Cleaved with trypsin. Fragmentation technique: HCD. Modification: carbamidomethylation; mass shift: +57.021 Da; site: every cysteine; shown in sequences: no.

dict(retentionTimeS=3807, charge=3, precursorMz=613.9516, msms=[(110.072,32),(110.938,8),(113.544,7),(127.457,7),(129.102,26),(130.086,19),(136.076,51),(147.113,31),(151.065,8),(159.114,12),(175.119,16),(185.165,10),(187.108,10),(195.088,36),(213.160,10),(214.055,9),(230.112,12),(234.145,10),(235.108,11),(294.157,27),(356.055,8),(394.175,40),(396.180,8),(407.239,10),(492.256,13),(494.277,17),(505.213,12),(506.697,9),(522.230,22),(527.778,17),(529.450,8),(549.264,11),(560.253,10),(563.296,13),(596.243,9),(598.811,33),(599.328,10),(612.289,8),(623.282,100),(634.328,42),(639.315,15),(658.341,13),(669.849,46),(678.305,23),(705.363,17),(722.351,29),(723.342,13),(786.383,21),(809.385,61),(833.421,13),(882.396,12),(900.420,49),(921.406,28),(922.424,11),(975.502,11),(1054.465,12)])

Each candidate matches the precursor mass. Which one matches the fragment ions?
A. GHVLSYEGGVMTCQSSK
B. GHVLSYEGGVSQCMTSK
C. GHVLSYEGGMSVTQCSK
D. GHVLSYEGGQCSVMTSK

Best fit: C

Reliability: 99%
Ions assigned: 147.113 is y1, 234.145 is y2, 394.175 is y3, 522.230 is y4, 623.282 is y5, 722.351 is y6, 809.385 is y7, 1054.465 is y10, 195.088 is b2, 294.157 is b3, 407.239 is b4, 494.277 is b5, 786.383 is b7, 900.420 is b9, 129.102 is y1-H2O, 130.086 is y1-NH3, 505.213 is y4-NH3, 922.424 is y8-H2O, 159.114 is int(SV-CO), 185.165 is int(VL-CO), 187.108 is int(SV), 213.160 is int(VL), 230.112 is int(TQ), 110.072 is immonium H, 136.076 is immonium Y